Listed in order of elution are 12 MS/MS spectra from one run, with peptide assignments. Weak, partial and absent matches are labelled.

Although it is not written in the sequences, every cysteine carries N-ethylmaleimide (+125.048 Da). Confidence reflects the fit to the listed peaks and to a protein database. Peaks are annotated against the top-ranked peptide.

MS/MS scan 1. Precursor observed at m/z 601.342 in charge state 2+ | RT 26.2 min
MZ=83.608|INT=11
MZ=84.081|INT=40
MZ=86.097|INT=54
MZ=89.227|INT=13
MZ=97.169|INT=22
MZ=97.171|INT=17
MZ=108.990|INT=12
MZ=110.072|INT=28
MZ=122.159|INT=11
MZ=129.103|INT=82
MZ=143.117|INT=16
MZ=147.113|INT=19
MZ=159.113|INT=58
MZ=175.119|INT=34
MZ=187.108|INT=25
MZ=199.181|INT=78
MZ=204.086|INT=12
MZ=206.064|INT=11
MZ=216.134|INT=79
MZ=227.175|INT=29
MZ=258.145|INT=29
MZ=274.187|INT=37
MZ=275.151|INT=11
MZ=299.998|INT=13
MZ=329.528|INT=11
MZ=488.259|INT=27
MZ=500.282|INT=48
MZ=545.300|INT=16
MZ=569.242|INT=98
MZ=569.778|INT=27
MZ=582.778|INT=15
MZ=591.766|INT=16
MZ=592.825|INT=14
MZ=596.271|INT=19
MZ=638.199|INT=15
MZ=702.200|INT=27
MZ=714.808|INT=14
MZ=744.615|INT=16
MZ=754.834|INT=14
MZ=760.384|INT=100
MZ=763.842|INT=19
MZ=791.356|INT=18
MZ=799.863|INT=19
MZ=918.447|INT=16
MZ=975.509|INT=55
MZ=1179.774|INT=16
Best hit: no peptide assigned

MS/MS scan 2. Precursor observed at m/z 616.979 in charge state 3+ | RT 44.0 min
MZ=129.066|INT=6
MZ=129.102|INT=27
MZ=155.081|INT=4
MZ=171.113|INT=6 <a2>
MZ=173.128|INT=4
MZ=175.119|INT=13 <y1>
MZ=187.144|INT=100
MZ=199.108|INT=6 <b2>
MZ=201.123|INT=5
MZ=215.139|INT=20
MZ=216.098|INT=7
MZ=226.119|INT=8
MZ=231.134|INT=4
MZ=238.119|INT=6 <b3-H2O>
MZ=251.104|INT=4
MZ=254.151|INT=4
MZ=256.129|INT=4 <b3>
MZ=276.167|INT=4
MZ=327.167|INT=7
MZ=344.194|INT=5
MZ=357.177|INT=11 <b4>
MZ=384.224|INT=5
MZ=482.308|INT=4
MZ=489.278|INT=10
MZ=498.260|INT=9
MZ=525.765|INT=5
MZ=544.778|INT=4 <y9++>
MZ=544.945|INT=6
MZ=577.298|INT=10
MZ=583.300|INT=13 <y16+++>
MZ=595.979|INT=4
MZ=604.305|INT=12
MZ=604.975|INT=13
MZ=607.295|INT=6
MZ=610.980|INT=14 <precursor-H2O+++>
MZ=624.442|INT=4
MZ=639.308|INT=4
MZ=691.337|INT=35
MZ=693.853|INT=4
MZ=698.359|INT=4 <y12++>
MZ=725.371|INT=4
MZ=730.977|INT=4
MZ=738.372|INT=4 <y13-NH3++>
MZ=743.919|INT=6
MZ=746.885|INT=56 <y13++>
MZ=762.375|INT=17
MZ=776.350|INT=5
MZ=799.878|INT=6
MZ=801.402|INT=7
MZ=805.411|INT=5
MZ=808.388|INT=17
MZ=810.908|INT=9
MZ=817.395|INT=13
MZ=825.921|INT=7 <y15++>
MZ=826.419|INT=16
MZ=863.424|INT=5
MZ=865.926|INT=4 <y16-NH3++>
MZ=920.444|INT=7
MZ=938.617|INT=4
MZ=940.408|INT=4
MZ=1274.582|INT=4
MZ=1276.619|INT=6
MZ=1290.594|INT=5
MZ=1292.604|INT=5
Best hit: TPGTPGHLSQNTETPRR [75%]

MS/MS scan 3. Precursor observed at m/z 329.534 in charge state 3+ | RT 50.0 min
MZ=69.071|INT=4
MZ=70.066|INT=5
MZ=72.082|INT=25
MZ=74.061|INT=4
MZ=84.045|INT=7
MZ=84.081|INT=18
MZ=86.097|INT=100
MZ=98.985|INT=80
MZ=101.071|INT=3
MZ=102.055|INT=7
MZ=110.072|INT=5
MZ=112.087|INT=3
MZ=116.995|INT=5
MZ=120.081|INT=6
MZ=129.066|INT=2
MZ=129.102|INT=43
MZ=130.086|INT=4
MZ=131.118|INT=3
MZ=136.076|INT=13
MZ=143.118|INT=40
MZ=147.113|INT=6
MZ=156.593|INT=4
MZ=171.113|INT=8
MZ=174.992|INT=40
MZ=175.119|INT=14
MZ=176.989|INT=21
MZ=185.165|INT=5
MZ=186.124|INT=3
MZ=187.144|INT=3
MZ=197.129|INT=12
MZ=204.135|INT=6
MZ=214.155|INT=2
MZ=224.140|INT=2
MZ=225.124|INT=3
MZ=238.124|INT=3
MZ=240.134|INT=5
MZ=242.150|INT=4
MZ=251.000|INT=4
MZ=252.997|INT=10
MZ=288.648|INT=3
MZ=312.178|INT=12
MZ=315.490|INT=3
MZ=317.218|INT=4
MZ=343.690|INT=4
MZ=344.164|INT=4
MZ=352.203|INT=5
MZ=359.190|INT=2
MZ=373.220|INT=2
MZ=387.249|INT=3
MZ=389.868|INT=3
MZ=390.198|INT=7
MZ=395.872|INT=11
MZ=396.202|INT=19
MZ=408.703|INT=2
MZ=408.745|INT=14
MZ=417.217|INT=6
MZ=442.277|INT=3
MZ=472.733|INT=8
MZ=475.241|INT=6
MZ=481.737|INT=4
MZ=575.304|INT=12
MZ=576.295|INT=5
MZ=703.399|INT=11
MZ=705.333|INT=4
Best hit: unassigned

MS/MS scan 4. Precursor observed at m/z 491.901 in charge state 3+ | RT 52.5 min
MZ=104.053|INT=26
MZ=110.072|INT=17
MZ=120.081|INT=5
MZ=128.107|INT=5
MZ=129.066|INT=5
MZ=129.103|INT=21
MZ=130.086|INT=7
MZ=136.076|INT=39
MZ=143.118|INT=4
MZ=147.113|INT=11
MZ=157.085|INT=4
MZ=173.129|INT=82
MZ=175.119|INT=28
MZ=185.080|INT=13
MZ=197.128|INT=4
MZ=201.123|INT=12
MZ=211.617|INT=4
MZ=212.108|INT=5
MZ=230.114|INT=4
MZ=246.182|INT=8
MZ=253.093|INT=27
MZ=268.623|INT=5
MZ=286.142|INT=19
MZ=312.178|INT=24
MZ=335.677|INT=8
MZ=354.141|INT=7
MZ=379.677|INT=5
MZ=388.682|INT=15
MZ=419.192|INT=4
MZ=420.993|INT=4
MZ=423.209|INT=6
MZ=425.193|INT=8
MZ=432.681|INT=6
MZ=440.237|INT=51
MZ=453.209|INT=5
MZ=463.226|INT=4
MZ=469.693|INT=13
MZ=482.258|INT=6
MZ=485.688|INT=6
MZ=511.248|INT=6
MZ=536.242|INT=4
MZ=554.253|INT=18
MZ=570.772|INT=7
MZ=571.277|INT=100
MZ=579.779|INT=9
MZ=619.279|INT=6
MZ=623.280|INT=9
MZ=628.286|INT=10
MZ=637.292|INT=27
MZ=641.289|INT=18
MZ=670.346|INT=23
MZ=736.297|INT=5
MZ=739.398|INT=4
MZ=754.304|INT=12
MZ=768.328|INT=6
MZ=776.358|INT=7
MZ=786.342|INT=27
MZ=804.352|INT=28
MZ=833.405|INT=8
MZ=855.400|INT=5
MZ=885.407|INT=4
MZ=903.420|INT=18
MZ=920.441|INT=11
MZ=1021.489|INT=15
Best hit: unassigned

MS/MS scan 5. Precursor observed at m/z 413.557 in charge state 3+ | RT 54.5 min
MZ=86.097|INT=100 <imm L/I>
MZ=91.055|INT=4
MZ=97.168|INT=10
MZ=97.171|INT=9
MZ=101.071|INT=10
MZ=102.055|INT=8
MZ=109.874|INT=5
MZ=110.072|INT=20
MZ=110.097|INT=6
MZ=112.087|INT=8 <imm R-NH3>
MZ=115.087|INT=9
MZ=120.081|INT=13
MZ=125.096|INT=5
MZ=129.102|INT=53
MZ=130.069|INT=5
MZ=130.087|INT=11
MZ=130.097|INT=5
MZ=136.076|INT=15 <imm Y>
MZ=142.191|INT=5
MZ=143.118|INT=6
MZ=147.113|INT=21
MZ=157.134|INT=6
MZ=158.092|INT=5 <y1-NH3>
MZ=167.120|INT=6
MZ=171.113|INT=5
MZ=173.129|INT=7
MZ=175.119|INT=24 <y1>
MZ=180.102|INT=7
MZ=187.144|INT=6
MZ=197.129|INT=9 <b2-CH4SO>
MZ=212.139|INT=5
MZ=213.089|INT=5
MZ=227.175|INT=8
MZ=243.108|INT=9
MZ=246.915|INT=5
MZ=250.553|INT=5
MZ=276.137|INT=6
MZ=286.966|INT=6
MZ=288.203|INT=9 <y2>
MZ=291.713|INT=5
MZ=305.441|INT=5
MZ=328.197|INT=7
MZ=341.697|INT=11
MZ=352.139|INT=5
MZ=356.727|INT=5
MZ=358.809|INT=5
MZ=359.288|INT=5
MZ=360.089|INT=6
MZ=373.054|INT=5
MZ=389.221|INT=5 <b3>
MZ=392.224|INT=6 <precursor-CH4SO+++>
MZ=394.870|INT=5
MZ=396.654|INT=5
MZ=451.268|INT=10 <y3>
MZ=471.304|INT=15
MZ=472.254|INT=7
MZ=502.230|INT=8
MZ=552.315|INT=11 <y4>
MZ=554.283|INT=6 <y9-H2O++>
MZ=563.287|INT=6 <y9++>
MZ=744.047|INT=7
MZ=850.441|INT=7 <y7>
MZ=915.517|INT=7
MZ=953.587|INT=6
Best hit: LM[+15.9949]KSPNTYIR [85%]
Elemental formula: C54H91N15O16S
Theoretical neutral mass: 1237.6489 Da
Intensity explained: 35%

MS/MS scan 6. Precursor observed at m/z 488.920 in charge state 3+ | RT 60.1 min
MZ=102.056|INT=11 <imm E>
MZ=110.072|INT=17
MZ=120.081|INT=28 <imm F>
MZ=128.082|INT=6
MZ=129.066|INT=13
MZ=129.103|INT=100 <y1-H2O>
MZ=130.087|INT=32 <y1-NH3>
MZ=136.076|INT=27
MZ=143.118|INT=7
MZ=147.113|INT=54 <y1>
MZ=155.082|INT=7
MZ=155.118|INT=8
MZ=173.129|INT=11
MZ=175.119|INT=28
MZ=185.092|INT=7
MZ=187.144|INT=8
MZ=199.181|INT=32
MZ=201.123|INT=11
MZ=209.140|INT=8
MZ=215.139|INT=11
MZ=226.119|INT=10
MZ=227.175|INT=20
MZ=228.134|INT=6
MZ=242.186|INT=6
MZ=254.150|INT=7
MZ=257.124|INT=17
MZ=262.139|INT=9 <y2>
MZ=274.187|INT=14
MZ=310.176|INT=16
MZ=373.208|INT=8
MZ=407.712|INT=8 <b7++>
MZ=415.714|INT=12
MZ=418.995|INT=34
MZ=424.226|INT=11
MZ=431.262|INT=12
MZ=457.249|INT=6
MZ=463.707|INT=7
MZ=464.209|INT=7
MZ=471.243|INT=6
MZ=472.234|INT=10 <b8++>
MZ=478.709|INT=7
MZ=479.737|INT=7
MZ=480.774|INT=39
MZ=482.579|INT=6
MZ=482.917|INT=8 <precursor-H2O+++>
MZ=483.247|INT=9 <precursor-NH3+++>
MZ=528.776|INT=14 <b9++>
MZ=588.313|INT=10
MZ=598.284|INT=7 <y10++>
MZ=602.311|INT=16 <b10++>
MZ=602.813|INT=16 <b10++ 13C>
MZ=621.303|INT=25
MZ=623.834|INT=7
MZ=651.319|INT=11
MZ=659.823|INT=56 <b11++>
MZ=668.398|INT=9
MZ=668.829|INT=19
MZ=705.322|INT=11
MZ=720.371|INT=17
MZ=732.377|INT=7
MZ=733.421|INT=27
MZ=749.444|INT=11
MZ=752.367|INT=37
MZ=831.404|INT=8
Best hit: LRESGRDELFDK [90%]
Elemental formula: C62H101N19O22
Theoretical neutral mass: 1463.7369 Da
Intensity explained: 37%

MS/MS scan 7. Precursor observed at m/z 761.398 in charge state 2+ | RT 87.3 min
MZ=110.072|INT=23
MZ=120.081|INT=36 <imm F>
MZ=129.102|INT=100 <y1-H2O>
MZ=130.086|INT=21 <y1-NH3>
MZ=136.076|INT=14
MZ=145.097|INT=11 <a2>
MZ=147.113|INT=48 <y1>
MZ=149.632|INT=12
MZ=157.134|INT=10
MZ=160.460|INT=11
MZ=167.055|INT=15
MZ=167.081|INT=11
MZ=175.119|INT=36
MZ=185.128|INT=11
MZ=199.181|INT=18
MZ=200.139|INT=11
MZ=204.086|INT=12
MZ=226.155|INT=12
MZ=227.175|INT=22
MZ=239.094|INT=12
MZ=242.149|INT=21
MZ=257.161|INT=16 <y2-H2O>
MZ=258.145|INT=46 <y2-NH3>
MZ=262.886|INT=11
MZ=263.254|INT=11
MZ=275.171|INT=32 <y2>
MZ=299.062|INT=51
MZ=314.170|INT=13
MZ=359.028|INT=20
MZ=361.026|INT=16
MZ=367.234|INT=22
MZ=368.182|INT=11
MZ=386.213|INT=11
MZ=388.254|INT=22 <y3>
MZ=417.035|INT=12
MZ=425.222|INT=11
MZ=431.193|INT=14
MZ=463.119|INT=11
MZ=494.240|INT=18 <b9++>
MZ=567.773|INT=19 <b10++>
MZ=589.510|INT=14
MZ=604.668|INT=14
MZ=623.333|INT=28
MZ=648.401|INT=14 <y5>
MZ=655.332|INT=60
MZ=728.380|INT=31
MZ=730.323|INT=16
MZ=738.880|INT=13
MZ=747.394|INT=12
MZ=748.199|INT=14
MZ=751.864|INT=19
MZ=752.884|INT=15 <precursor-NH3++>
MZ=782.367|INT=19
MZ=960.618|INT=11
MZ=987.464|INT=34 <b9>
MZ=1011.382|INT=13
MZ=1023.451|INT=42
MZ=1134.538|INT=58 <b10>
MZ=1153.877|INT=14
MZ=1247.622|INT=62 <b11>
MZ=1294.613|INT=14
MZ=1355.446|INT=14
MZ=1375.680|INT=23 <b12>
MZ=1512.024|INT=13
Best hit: TAASEREELFIQK [70%]

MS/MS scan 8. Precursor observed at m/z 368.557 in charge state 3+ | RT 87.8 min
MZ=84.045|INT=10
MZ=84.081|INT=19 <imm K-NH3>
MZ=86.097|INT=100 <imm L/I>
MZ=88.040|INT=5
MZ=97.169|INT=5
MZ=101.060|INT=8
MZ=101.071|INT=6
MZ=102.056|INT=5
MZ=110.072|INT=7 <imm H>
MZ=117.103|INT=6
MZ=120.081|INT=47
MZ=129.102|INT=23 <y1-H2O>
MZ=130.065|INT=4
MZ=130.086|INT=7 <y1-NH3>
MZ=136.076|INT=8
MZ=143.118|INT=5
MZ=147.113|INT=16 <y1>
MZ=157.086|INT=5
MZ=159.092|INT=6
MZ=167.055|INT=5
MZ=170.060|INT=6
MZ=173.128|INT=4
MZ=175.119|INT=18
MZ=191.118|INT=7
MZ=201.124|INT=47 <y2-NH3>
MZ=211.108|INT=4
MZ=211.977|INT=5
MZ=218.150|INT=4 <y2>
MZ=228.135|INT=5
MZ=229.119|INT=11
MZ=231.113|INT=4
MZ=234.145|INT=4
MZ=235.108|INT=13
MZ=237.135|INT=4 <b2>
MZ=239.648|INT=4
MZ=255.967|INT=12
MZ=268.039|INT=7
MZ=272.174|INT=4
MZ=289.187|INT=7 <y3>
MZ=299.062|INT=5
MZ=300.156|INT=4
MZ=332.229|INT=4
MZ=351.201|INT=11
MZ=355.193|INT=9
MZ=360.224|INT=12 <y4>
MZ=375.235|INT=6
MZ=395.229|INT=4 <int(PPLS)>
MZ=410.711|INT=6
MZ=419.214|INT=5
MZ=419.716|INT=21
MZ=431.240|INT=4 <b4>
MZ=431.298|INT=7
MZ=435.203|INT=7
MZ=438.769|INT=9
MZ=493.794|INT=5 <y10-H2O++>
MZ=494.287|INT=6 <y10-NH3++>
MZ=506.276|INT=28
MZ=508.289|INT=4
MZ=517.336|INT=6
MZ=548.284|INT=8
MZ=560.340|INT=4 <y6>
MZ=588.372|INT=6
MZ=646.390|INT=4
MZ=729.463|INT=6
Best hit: VHPPLSLAAAK [95%]
Elemental formula: C51H86N14O13
Theoretical neutral mass: 1102.6499 Da
Intensity explained: 41%

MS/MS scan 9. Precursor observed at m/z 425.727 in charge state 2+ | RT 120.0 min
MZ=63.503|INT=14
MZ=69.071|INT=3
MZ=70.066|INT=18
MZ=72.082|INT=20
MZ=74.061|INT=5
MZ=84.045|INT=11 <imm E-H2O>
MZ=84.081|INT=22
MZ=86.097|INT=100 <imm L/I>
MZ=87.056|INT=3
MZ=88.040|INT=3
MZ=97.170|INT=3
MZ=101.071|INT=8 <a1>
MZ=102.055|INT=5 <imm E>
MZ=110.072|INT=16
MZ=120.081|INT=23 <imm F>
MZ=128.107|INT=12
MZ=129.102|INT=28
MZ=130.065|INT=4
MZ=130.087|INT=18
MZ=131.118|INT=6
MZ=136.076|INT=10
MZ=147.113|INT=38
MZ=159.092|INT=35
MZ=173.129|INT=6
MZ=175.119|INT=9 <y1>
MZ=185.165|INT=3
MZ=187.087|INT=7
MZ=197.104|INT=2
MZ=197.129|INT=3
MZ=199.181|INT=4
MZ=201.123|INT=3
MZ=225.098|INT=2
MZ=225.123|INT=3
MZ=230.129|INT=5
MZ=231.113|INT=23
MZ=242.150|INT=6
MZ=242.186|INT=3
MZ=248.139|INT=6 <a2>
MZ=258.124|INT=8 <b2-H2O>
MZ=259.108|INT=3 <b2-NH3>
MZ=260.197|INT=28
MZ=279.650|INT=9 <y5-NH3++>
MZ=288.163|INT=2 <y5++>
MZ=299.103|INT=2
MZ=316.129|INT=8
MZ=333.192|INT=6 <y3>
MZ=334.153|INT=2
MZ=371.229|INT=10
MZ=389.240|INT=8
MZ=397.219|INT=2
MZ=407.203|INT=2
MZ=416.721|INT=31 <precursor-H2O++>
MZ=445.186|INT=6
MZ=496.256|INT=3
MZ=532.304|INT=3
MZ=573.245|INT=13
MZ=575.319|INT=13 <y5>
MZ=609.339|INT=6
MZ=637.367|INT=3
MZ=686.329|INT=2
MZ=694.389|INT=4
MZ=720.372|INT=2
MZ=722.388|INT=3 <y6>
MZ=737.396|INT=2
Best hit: QFLESAR [35%]; SM[+15.9949]ARELK [5%]

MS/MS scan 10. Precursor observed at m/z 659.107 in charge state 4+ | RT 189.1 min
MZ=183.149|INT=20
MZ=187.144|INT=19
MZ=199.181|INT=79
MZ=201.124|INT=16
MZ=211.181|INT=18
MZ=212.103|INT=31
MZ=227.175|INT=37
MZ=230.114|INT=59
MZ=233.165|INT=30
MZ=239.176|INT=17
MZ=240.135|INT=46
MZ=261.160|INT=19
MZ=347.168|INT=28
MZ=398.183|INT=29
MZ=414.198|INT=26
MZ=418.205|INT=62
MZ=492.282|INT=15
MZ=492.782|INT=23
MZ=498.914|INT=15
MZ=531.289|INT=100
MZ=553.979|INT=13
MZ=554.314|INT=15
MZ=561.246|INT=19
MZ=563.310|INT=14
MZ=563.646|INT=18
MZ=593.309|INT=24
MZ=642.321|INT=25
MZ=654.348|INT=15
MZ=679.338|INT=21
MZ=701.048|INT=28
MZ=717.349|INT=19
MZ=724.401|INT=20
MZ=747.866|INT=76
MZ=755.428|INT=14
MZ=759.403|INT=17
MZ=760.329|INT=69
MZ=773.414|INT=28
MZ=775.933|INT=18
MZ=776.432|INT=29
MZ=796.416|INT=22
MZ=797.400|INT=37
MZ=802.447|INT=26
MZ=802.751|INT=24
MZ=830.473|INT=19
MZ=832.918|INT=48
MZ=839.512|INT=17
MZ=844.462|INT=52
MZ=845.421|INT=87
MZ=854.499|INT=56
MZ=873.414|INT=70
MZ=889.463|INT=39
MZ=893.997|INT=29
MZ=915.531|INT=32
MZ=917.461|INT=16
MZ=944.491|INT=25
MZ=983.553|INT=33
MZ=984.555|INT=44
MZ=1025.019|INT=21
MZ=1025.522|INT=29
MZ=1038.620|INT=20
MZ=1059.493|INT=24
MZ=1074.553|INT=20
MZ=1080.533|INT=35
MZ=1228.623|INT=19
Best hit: unidentified

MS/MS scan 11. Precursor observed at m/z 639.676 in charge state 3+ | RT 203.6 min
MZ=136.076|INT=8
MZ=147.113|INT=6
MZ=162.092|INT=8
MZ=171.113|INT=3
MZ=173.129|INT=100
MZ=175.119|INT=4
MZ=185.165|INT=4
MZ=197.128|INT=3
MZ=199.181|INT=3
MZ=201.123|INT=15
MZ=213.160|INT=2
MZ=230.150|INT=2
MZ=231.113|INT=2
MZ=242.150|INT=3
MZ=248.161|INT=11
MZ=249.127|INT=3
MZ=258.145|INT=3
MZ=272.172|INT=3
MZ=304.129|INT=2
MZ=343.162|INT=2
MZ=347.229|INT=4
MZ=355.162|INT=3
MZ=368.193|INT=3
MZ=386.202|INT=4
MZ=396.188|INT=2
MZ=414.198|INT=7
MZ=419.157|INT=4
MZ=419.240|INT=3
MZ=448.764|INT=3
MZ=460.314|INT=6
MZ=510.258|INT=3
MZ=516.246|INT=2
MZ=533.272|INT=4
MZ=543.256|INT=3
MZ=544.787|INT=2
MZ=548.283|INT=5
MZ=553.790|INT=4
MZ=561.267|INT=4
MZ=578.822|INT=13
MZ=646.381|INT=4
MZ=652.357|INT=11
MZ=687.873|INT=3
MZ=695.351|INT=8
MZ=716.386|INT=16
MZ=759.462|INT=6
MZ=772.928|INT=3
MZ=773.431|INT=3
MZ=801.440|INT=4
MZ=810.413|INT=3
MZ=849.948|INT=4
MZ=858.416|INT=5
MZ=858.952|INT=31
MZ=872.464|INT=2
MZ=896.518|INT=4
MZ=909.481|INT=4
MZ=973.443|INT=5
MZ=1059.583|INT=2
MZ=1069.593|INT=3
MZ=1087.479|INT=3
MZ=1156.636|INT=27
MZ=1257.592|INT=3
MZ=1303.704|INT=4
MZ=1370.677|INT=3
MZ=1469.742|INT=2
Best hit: no confident match

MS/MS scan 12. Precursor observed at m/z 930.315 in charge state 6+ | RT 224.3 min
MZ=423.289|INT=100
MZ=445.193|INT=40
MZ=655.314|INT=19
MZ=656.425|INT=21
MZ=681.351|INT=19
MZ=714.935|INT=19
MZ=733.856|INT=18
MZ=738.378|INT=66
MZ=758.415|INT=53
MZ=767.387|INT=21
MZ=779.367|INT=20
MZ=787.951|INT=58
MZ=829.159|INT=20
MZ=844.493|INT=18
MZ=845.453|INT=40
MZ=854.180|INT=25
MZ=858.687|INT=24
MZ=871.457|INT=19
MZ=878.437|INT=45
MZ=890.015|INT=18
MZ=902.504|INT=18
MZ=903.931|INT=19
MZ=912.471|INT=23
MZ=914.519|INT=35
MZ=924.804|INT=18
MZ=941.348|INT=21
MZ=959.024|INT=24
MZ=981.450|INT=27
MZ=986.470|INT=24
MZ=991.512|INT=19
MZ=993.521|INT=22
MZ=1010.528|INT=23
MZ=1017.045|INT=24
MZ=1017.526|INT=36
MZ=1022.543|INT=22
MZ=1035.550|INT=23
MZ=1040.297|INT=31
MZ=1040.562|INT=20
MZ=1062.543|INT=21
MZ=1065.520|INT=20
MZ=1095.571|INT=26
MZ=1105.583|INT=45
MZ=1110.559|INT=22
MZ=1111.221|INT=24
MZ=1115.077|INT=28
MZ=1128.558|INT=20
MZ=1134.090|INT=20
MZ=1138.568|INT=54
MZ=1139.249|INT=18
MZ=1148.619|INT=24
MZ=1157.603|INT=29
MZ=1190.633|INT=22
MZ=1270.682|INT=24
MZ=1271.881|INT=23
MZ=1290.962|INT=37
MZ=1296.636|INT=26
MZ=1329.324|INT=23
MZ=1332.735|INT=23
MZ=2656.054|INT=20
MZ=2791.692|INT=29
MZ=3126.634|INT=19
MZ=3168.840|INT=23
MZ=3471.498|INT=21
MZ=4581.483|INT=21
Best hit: not identified

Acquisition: The specimen is from Drosophila melanogaster. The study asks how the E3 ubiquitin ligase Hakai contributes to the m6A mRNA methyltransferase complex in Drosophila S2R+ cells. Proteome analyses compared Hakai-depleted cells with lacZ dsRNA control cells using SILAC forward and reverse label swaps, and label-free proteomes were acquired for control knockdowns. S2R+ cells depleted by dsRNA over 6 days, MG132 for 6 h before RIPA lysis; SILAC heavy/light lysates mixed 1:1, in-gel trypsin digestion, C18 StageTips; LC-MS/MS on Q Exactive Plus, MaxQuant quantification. The sample: strain: S2R+; material: cells; genotype: control knockdown (lacZ dsRNA). Proteolysis: trypsin. Spectra were acquired by HCD fragmentation; the instrument was Q Exactive Plus.